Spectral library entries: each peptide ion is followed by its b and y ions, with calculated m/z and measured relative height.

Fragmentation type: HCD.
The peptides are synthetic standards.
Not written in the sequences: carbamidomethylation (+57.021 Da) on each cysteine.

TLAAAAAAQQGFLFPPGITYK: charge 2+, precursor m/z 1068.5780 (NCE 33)
(147.113,31) = y1
(215.139,37) = b2
(411.224,89) = y3
(428.250,33) = b5
(499.287,43) = b6
(570.325,100) = b7
(641.362,61) = b8

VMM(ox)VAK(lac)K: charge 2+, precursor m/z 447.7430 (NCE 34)
(147.113,23) = y1
(231.116,30) = b2
(332.689,5) = y5++
(347.229,75) = y2
(378.152,26) = b3
(398.209,16) = y6++
(418.266,86) = y3
(517.334,85) = y4
(664.370,100) = y5
(795.410,36) = y6

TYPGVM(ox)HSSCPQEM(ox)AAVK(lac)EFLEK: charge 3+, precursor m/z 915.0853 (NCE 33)
(147.113,99) = y1
(265.118,45) = b2
(276.155,32) = y2
(389.239,36) = y3
(536.308,55) = y4
(665.350,50) = y5
(804.403,37) = y13++
(865.467,88) = y6
(964.535,88) = y7
(1035.572,100) = y8
(1106.609,62) = y9
(1253.645,24) = y10
(1382.687,35) = y11

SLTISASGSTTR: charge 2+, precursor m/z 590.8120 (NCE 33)
(175.119,61) = y1
(201.123,62) = b2
(302.171,42) = b3
(464.246,4) = y4
(521.268,83) = y5
(608.300,43) = y6
(679.337,38) = y7
(766.369,100) = y8
(879.453,29) = y9
(905.457,10) = b10
(980.501,37) = y10

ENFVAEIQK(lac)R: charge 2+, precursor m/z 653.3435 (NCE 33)
(175.119,49) = y1
(244.093,70) = b2
(375.235,8) = y2
(391.161,34) = b3
(503.294,21) = y3
(616.378,37) = y4
(745.420,38) = y5
(816.457,100) = y6
(915.526,31) = y7
(1062.594,8) = y8

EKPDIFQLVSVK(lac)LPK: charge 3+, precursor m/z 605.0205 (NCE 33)
(147.113,14) = y1
(244.166,49) = y2
(258.145,13) = b2
(357.250,23) = y3
(429.721,6) = b7++
(557.366,30) = y4
(583.309,16) = b5
(656.434,16) = y5
(730.377,9) = b6
(743.466,100) = y6
(842.535,40) = y7
(858.436,25) = b7
(955.619,16) = y8
(971.520,13) = b8